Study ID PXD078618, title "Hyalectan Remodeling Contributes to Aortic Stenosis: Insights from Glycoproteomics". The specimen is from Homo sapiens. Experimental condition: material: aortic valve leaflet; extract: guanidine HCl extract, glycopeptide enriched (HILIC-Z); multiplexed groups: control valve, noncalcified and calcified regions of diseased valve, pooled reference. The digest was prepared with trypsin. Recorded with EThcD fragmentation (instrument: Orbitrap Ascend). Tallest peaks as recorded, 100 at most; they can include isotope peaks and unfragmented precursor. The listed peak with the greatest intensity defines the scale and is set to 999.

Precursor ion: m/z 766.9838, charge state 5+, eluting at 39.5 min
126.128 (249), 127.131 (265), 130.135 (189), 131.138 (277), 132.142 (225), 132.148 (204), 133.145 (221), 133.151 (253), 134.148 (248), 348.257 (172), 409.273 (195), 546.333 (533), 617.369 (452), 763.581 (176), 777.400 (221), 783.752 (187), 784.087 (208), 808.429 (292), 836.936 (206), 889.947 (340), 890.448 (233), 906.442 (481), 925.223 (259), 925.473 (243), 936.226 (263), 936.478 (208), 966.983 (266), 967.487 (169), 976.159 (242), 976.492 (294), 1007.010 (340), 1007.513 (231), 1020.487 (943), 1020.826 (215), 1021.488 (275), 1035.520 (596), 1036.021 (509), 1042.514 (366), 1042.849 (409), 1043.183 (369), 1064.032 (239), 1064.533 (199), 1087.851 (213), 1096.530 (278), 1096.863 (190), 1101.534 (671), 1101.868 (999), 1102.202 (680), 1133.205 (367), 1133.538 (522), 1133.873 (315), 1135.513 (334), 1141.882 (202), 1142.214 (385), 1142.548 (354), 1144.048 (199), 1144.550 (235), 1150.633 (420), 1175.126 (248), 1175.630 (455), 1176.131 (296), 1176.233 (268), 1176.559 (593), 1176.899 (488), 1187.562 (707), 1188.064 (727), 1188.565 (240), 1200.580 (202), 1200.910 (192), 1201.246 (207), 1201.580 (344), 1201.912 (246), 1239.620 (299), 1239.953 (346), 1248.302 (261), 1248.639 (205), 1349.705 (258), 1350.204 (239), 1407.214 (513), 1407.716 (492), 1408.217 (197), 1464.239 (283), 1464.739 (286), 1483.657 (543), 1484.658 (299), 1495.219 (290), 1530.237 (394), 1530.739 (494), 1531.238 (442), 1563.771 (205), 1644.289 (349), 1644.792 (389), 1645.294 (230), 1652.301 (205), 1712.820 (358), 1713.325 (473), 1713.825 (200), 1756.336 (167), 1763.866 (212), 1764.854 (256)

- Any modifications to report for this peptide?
  Yes, a TMTpro tag on the N-terminus, carbamidomethylation on C4, a TMTpro tag on K11, carbamidomethylation on C15, carbamidomethylation on C19 and a TMTpro tag on K26.

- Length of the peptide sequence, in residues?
  26 residues in total.

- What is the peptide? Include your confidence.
  [+304.2071]-SHAC[+57.0215]ENDQYGK[+304.2071]PGGC[+57.0215]SDIC[+57.0215]LLANSHK[+304.2071]
Conf.: near certain

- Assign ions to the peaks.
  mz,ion
889.947,y13++
966.983,y15++
1101.534,y24+++
1175.126,z16++
783.752,z16+++
976.159,z21+++
1141.882,z25+++
409.273,c1
546.333,c2
617.369,c3
777.400,c4
906.442,c5
1020.487,c6
1135.513,c7
1483.657,c10
1007.010,c12++
1035.520,c13++
1064.032,c14++
1144.048,c15++
1187.562,c16++
1530.237,c22++
1133.205,c25+++
1763.866,z13+H
763.581,parent-NH3^5
126.128,reporter
127.131,reporter
130.135,reporter
131.138,reporter
132.142,reporter
132.148,reporter
133.145,reporter
133.151,reporter
134.148,reporter
784.087,z16+++ iso1
890.448,y13++ iso1
967.487,y15++ iso1
976.492,z21+++ iso1
1007.513,c12++ iso1
1021.488,c6 iso1
1036.021,c13++ iso1
1064.533,c14++ iso1
1101.868,y24+++ iso1
1102.202,y24+++ iso2
1133.538,c25+++ iso1
1133.873,c25+++ iso2
1142.214,z25+++ iso1
1142.548,z25+++ iso2
1144.550,c15++ iso1
1175.630,z16++ iso1
1176.131,z16++ iso2
1188.064,c16++ iso1
1188.565,c16++ iso2
1484.658,c10 iso1
1530.739,c22++ iso1
1531.238,c22++ iso2
1764.854,z13+H iso1

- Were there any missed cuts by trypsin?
  Zero.

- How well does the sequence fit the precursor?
  With a calculated m/z of 766.9824, the error comes to +1.8 ppm.